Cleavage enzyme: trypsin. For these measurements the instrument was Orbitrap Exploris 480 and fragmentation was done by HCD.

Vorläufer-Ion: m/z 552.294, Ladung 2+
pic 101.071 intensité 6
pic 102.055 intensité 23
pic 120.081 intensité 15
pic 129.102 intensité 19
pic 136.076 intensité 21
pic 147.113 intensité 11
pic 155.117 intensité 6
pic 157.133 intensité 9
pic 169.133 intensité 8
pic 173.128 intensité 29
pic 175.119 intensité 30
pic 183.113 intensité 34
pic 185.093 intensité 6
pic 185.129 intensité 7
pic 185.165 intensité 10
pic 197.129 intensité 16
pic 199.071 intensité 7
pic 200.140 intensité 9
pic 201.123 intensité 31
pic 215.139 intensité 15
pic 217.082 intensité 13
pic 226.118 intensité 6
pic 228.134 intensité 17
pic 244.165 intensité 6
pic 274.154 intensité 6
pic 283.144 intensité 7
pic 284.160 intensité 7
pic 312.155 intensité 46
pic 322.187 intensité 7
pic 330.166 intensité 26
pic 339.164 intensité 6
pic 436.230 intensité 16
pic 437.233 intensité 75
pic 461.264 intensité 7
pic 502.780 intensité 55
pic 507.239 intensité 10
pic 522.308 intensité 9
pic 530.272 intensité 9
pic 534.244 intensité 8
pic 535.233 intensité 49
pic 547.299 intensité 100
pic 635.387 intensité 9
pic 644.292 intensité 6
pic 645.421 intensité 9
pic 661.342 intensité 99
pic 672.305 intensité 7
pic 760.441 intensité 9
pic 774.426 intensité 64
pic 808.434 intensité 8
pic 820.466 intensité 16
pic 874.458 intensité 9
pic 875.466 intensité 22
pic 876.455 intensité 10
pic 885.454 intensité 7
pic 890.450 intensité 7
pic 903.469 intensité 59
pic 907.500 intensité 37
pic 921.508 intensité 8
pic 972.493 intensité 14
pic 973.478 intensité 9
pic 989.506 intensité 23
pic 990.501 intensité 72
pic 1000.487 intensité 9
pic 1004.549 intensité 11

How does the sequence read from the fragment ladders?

The precursor ion at m/z 552.294 carries charge 2+, so its neutral mass is 1102.573 Da.

The y ladder begins at 19.018 (water plus a proton) and is read from the C-terminus:
y1 175.119: +156.101 = R
y2 322.187: +147.068 = F
y4 547.299: +225.112 = maybe P + Q; order not shown
y5 661.342: +114.043 = N
y6 774.426: +113.084 = L/I
y7 903.469: +129.043 = E
y8 990.501: +87.032 = S
What remains between the final y ion and the whole peptide (MH+)? 113.08 = L/I

b series, reading in from the N-terminus, initial value a proton (1.007):
b2 201.123: +200.116 = maybe L/I + S, or T + V; order not shown
b3 330.166: +129.043 = E

The steps fix LSELN<225.112>FR, where a mass stands for residues that they leave open. Read L as L or I.

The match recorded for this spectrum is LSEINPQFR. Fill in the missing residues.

- PQ: calculated 225.111, observed 225.112
The whole peptide comes to 1102.577 Da, against 1102.573 measured.

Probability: 99%
Ions assigned: 101.07 is imm Q | 102.06 is imm E | 120.08 is imm F | 173.13 is a(2) | 175.12 is y(1) | 183.11 is b(2)-H2O | 199.07 is internal-SE-H2O | 200.14 is internal-IN-CO | 201.12 is b(2) | 217.08 is internal-SE | 226.12 is internal-PQ | 228.13 is internal-IN | 274.15 is y(4)(2+) | 312.16 is b(3)-H2O | 322.19 is y(2) | 330.17 is b(3) | 530.27 is y(4)-NH3 | 547.30 is y(4) | 661.34 is y(5) | 774.43 is y(6) | 885.45 is y(7)-H2O | 903.47 is y(7) | 972.49 is y(8)-H2O | 973.48 is y(8)-NH3 | 990.50 is y(8)